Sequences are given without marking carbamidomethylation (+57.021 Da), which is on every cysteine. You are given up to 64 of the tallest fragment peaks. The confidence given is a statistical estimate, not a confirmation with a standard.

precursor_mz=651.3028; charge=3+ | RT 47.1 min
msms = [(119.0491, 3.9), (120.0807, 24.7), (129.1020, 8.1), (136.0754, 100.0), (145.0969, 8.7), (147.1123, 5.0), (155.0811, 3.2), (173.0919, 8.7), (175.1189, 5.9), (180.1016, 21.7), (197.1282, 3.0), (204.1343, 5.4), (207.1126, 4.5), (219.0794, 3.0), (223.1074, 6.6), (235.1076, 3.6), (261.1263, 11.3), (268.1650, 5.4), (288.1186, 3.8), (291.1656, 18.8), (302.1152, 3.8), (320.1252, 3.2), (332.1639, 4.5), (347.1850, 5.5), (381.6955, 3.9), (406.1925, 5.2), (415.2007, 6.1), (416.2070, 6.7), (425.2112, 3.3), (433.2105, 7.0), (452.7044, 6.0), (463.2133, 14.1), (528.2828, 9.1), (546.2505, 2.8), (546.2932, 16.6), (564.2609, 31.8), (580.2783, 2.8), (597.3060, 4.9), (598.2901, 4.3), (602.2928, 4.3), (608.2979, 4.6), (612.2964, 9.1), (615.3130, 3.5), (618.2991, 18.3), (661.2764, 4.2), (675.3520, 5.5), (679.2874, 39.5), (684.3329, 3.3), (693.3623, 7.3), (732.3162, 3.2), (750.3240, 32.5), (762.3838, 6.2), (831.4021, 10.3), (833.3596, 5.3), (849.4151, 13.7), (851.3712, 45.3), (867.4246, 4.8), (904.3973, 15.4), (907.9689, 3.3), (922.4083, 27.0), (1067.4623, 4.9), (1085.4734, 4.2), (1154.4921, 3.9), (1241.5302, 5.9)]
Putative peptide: LM(ox)ATLFSSYATADTGDSGK - 99%
Molecular formula: C83H130N20O32S; Precursor mass error: -0.8 ppm; Intensity explained: 82%; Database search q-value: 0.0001; Protein match: Myosin-6 (MYH6, P13533); Protein positions: 617-635; Precursor neutral mass: 1950.887 Da; Residues whose order the peaks leave open: L1-M2
Peak assignments: [(120.08, "imm(F)"), (129.10, "y1-H2O"), (136.08, "imm(Y)"), (145.10, "internal AT-CO"), (147.11, "y1"), (155.08, "internal AT-H2O"), (173.09, "internal AT"), (197.13, "b2-CH4SO"), (204.13, "y2"), (207.11, "internal FS-CO"), (219.08, "internal M(ox)A"), (223.11, "y5-H2O++"), (235.11, "internal FS"), (261.13, "b2"), (268.17, "b3-CH4SO"), (288.12, "internal TAD"), (291.17, "y3"), (302.12, "internal M(ox)AT-H2O"), (320.13, "internal M(ox)AT"), (332.16, "b3"), (406.19, "y4"), (415.20, "b4-H2O"), (433.21, "b4"), (452.70, "y10-H2O++"), (463.21, "y5"), (528.28, "b5-H2O"), (546.25, "y6-H2O"), (546.29, "b5"), (564.26, "y6"), (661.28, "y7-H2O"), (675.35, "b6-H2O"), (679.29, "y7"), (693.36, "b6"), (732.32, "y8-H2O"), (750.32, "y8"), (762.38, "b7-H2O"), (833.36, "y9-H2O"), (849.42, "b8-H2O"), (851.37, "y9"), (867.42, "b8"), (904.40, "y10-H2O"), (922.41, "y10"), (1067.46, "y11-H2O"), (1085.47, "y11"), (1154.49, "y12-H2O"), (1241.53, "y13-H2O")]

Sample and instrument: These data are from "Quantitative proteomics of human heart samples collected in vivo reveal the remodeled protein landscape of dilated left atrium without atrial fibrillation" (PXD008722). Species sampled: Homo sapiens. Recorded for this sample: material: right atrium biopsy; clinical group: mitral valve regurgitation; fraction: 12. The digesting enzyme was trypsin. The instrument in this experiment was Q Exactive; ions were fragmented by HCD.